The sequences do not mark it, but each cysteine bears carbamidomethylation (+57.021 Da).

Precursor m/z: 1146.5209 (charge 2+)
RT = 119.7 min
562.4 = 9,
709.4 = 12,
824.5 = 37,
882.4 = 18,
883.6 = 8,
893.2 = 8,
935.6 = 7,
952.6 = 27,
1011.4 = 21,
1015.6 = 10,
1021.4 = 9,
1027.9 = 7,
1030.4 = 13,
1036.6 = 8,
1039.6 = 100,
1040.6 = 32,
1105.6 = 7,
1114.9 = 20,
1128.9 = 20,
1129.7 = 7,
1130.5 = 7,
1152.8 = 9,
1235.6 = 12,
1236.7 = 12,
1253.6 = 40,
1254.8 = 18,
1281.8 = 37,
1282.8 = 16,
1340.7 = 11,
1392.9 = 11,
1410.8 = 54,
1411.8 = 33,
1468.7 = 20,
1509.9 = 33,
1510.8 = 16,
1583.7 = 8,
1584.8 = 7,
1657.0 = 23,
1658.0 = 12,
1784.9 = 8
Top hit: GYSAEQM(ox)VEELSQDFTNISK
Estimated probability: 99%
PTMs: oxidation on M7; Calculated mass: 2291.0264 Da; Precursor error: +0.4 ppm; Intensity explained: 86%; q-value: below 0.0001; Source protein: Ferritin/DPS domain-containing protein (NWMN_2043, A0A0H3KI14); Residues: 88-107; Protein's organism: Staphylococcus aureus; Residues the ladder does not order: G1-Y2, S3-E5, T16-K20
Marked peaks: 1039.6 -> y9 | 1410.8 -> y12 | 1253.6 -> b11 | 824.5 -> y7 | 1281.8 -> y11 | 1509.9 -> y13 | 1411.8 -> y12 M+1 | 1040.6 -> y9 M+1 | 952.6 -> y8 | 1657.0 -> y14 | 1011.4 -> b9 | 1468.7 -> b13 | 1254.8 -> b11 M+1 | 882.4 -> b8 | 1510.8 -> y13 M+1 | 1282.8 -> y11 M+1 | 709.4 -> y6 | 1235.6 -> b11-H2O | 1658.0 -> y14 M+1 | 1236.7 -> b11-H2O M+1 | 1392.9 -> y12-H2O | 1340.7 -> b12 | 1152.8 -> y10 | 562.4 -> y5 | 1784.9 -> y15 | 1036.6 -> y18^2 | 893.2 -> y15^2 | 1583.7 -> b14 | 1584.8 -> b14 M+1 | 935.6 -> y8-NH3

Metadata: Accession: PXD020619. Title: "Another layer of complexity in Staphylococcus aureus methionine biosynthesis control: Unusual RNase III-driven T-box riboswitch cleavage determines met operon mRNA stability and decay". The sample derives from Staphylococcus aureus subsp. aureus str. Newman. The study examines how a T-box riboswitch and RNase III/RNase J-mediated RNA decay control the methionine biosynthesis operon metICFE-mdh in Staphylococcus aureus. For proteomics, bacteria grown in chemically defined medium without methionine were given methionine and sampled over time, both for label-free protein quantification and for protein half-life determination by a SILAC-style heavy/light arginine and lysine medium switch. Experimental condition: strain: Newman; material: cells; medium: chemically defined medium without methionine; treatment: methionine addition after methionine deprivation; dose: 10 mM methionine; time: 60 min after methionine addition; method: Orbitrap Elite, label-free. The digesting enzyme was trypsin. Fragment ions were generated by CID. Fragment tolerance: 0.5 m/z.